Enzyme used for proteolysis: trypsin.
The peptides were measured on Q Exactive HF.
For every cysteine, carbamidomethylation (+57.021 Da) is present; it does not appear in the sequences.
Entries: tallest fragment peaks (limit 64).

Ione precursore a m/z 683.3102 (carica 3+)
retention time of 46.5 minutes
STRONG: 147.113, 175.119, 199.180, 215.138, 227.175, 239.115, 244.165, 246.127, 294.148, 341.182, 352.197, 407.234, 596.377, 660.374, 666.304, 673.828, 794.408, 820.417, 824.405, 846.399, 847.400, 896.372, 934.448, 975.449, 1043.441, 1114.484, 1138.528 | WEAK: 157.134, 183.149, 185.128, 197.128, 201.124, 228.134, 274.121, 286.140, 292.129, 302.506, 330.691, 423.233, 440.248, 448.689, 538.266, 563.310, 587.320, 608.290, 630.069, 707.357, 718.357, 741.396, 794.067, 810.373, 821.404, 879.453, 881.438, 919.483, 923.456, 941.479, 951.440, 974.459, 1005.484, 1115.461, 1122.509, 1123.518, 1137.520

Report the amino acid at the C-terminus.
K (lysine).

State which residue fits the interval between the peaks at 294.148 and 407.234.
Measured gap 113.086 versus residue mass 113.084: a match to leucine or isoleucine (L/I).

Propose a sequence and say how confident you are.
#1 THIADQDDFANCPGVLM[+15.9949]K - 0.99

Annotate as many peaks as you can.
147.113 -> y1 | 294.148 -> y2 | 407.234 -> y3 | 660.374 -> y6 | 330.691 -> y6++ | 934.448 -> y8 | 1005.484 -> y9 | 239.115 -> b2 | 352.197 -> b3 | 423.233 -> b4 | 538.266 -> b5 | 896.372 -> b8 | 448.689 -> b8++ | 1043.441 -> b9 | 1114.484 -> b10 | 596.377 -> y6-CH4SO

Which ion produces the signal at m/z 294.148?
Identity of m/z 294.148: y2 - the last 2 residues (MK), charge 1+.

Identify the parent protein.
Ubiquitin thioesterase OTU (100122756, A0A7M7TES3), residues 96 to 113.

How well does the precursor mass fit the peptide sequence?
The computed m/z is 683.3119; the error is therefore -2.5 ppm.